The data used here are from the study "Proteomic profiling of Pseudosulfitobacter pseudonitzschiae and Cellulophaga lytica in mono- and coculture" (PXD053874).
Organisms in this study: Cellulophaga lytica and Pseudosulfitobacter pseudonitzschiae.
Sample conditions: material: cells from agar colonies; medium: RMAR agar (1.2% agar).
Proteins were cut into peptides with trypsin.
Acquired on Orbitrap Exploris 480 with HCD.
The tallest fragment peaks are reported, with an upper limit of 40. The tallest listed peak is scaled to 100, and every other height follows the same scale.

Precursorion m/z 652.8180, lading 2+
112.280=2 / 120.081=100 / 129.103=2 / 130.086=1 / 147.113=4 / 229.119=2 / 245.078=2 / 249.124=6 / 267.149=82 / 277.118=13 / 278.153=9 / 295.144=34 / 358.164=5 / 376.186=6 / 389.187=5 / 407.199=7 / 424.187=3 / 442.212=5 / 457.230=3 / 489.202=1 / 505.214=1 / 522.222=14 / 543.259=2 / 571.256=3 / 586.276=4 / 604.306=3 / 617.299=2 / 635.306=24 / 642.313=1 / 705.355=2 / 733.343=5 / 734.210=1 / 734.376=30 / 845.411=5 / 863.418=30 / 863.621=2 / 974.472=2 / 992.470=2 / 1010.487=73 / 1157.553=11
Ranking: {"FFFEVLDEMK": "very high, 99%"}
Modifications: none
Chemical formula: C63H89N11O17S
Calculated mass: 1303.6159 Da
Error: +4.3 ppm
Matched intensity: 96%
Bond coverage: 9 of 9
From protein: 12-oxophytodienoate reductase (Celly_2878, F0RBP5)
Position in protein: 208-217
Species: Cellulophaga lytica
Precursor neutral mass: 1303.621 Da
Peak annotations: imm. F (120.08) | y1-H2O (129.10) | y1-NH3 (130.09) | y1 (147.11) | int EV (229.12) | int DE (245.08) | int FE-CO (249.12) | a2 (267.15) | int FE (277.12) | y2 (278.15) | b2 (295.14) | int LDE (358.16) | int FEV (376.19) | y3-H2O (389.19) | y3 (407.20) | int FFE (424.19) | b3 (442.21) | int EVLD (457.23) | int LDEM (489.20) | y4 (522.22) | a4 (543.26) | b4 (571.26) | y5-H2O (617.30) | y5 (635.31) | y6 (734.38) | y7-H2O (845.41) | y7 (863.42) | y8-H2O (992.47) | y8 (1010.49) | y9 (1157.55)